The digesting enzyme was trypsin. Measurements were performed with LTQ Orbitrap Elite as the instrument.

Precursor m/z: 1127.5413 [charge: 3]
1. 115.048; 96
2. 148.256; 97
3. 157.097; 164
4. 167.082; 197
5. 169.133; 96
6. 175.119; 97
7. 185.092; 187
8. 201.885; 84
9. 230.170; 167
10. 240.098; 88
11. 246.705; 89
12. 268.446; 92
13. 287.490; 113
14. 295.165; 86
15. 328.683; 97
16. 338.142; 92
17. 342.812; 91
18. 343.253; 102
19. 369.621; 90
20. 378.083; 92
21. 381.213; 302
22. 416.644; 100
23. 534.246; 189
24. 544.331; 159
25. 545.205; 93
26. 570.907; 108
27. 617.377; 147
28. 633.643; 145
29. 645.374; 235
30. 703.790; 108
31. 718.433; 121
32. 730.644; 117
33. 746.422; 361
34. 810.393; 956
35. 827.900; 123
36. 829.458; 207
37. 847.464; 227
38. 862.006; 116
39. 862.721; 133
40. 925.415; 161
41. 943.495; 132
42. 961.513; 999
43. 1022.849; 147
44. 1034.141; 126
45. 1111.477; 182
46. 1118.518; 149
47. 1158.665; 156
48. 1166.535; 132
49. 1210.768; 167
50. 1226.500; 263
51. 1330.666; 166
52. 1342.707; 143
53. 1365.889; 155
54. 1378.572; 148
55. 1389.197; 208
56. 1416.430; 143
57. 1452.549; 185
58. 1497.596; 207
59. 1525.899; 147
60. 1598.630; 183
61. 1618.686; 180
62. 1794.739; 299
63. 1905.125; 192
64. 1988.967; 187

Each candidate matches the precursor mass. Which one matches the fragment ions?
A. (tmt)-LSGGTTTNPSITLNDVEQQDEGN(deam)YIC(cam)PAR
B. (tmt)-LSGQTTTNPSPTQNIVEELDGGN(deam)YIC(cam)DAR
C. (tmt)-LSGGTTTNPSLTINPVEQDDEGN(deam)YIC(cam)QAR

It is C, (tmt)-LSGGTTTNPSLTINPVEQDDEGN(deam)YIC(cam)QAR. Totals of matched b and y ions: 9 for A, 2 for B and 15 for C.

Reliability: secure, 99%
Fragment matches:
- 157.097: internal PS-CO
- 167.082: internal PS-H2O
- 175.119: y1
- 185.092: internal PS
- 230.170: cleaved tag
- 343.253: b1
- 534.246: y4
- 544.331: b4
- 617.377: a5
- 645.374: b5
- 746.422: b6
- 810.393: y6
- 829.458: b7-H2O
- 847.464: b7
- 925.415: y7
- 943.495: b8-H2O
- 961.513: b8
- 1111.477: y9
- 1118.518: y19(2+)
- 1226.500: y10
- 1342.707: b12-NH3
- 1452.549: y12-NH3
- 1598.630: y13
- 1794.739: y15